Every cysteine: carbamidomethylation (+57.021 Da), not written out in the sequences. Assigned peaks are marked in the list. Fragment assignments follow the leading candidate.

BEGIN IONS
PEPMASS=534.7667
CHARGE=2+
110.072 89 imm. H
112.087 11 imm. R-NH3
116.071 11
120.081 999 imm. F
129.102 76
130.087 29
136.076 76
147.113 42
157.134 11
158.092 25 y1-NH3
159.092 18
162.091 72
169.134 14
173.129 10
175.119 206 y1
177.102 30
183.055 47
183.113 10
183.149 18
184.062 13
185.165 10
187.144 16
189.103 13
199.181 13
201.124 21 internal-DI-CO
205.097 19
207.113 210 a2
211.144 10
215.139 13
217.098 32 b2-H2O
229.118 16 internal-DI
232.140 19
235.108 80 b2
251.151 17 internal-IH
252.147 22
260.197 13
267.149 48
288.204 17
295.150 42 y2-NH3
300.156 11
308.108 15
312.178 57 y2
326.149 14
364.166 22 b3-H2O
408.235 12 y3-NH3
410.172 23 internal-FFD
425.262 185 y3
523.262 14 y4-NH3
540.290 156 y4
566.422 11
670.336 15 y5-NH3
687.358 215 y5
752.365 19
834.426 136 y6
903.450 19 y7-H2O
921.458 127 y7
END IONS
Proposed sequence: FSFFDIHR
Certainty: confident
PTMs: none
Formula: C52H69N13O12
Theoretical neutral mass: 1067.5189 Da
Backbone bonds with an ion: 7 of 7
Protein match: Vacuolar protein sorting-associated protein 11 homolog (LOC118271823, A0A9R0D880)
Observed mass: 1067.519 Da
Order taken from the database: none

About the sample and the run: The study's record names Spodoptera frugiperda and Trichoplusia ni. Enzyme: trypsin. Where isotope peaks gave a fragment's charge, it was converted to its singly charged m/z.